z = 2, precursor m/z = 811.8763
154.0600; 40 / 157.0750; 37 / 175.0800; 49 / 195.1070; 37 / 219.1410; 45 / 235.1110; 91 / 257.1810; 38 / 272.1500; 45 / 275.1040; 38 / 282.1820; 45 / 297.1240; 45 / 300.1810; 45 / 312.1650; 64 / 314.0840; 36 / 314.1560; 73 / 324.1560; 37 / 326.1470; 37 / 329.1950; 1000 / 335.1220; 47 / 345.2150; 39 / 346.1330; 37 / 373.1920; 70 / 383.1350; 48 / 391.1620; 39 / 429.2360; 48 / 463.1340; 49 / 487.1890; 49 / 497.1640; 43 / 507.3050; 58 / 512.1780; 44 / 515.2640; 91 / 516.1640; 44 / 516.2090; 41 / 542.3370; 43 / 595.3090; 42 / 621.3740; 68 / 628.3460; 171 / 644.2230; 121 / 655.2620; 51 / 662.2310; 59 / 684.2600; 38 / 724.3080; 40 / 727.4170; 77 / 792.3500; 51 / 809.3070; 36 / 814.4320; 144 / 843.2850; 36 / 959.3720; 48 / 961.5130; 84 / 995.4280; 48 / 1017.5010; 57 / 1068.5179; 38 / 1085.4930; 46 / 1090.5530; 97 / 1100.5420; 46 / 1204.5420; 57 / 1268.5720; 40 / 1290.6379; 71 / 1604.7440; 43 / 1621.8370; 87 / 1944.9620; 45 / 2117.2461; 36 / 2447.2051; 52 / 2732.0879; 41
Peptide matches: {"ESDSNEFSVIADPRG": 0.99}
Molecular formula: C67H103N19O28 | Calculated mass: 1621.7220 Da | Backbone bonds with an ion: 7 of 14 | Order not fixed by the main ion series: E1-N5, A11-D12, P13-G15
Fragment ions: 329.20 [y3]; 628.35 [y6]; 814.43 [y8]; 644.22 [b6-H2O]; 1090.55 [y10]; 515.26 [y5]; 235.11 [int. FS]; 961.51 [y9]; 727.42 [y7]; 312.17 [y3-NH3]; 662.23 [b6]; 995.43 [b9]; 516.16 [b5-NH3]; 391.16 [int. NEF]; 809.31 [b7]

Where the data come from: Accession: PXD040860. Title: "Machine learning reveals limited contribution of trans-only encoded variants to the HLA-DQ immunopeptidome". The material is from Homo sapiens. Sample details: run type: fraction series; strain: IHW09013; material: HLA-homozygous B lymphoblastoid cells; medium: RPMI with 15% fetal bovine serum and sodium pyruvate; extract: HLA-DQ-bound peptides (SPVL3 antibody affinity eluate); fraction: RP-HPLC fraction 20. Prep note: protease digestion skipped. The mass spectrometer was TripleTOF 5600.